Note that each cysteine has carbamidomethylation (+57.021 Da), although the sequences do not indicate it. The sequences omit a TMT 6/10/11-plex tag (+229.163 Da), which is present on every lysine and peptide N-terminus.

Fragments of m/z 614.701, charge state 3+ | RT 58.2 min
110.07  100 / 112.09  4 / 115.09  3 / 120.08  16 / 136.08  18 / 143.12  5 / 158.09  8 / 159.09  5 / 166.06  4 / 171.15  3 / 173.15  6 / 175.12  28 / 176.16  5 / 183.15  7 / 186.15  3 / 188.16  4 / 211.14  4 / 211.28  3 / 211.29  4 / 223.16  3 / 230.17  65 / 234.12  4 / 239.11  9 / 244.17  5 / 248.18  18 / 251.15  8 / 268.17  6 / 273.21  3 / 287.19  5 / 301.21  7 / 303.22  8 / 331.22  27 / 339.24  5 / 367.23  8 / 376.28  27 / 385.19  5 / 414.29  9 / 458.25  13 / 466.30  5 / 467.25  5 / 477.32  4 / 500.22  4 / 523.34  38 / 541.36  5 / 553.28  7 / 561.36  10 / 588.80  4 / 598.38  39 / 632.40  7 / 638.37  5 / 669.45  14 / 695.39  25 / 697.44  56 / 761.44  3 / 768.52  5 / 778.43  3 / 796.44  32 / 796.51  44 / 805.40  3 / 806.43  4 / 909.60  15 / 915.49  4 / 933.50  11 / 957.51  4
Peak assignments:
m/z 110.07: immonium H
m/z 120.08: immonium F
m/z 183.15: int(PL-CO)
m/z 211.14: int(PL)
m/z 223.16: int(IH-CO)
m/z 230.17: intact tag
m/z 239.11: int(HT)
m/z 251.15: int(IH)
m/z 268.17: int(PLG)
m/z 303.22: a1
m/z 331.22: b1
m/z 367.23: int(PLGV)
m/z 376.28: y1
m/z 458.25: y6-H2O++
m/z 466.30: int(PLGVV)
m/z 467.25: y6++
m/z 523.34: y2
m/z 541.36: b3
m/z 598.38: b4
m/z 638.37: y3
m/z 669.45: a5
m/z 695.39: y4
m/z 697.44: b5
m/z 768.52: a6
m/z 778.43: y5-H2O
m/z 796.44: y5
m/z 796.51: b6
m/z 909.60: b7
m/z 915.49: y6-H2O
m/z 933.50: y6
Ranking:
1) TPLGVVIHTGDFK, confident
Modifications: only the fixed ones; Molecular formula: C80[13C]8H142N18[15N]2O22; Calculated mass: 1841.0817 Da; Intensity explained: 74%; Backbone bonds with an ion: 11 of 12; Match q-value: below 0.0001

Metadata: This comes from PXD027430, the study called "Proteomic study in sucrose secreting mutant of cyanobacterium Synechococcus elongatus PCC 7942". Sample species: Synechococcus elongatus PCC 7942 = FACHB-805. Sample conditions: strain: PCC 7942. The digest was prepared with trypsin. Data were collected on Q Exactive HF.